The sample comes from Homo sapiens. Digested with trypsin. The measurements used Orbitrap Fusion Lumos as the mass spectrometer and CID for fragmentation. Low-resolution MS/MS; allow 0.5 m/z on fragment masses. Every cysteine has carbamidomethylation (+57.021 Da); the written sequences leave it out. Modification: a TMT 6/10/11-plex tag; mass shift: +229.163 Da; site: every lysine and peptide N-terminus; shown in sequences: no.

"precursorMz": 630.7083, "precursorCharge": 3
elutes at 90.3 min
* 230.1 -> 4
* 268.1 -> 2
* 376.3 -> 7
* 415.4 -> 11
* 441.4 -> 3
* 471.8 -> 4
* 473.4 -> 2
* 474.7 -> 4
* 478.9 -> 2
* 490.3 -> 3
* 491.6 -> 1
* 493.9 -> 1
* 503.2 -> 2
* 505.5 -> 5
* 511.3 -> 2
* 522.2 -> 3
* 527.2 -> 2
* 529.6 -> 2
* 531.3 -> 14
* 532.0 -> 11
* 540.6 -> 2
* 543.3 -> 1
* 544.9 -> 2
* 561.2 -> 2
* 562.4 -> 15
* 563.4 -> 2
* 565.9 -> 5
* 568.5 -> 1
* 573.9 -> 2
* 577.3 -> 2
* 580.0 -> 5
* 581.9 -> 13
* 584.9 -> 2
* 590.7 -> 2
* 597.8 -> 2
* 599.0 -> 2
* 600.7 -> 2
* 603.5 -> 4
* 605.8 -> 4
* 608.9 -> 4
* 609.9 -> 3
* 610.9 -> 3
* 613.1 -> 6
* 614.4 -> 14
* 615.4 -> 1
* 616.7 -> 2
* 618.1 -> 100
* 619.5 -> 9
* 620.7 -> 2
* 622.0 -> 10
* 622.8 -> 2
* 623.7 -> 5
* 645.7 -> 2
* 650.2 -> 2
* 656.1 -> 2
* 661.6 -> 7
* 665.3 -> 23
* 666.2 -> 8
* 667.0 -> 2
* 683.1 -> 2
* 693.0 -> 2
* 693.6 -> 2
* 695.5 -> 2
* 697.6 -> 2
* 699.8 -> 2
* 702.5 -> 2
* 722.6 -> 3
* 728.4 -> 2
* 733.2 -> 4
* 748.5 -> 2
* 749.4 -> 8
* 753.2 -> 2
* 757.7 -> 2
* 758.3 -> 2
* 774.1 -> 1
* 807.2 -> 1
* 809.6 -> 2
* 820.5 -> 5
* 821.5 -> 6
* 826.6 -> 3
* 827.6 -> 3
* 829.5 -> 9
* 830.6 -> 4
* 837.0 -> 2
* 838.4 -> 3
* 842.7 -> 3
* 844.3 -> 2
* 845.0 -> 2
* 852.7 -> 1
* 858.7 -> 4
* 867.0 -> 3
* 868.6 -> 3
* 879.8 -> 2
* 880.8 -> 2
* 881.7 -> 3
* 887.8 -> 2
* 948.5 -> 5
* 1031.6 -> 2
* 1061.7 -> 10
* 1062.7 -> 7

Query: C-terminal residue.
K = lysine.

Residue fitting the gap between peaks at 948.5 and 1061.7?
The spacing of 113.2 matches leucine or isoleucine (L/I), whose residue mass is 113.1.

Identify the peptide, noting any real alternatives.
1. LAGPPGPELPVAGEK	very strong, 99%

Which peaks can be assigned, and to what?
376.3 y1
415.4 y6²⁺
474.7 b8²⁺
531.3 b9²⁺
562.4 y3
563.4 y3 13C
580.0 b10²⁺
665.3 b12²⁺ or b5
722.6 b6
749.4 b14-H2O²⁺ or b14-NH3²⁺
829.5 y6
830.6 y6 13C
948.5 b8
1061.7 b9
1062.7 b9 13C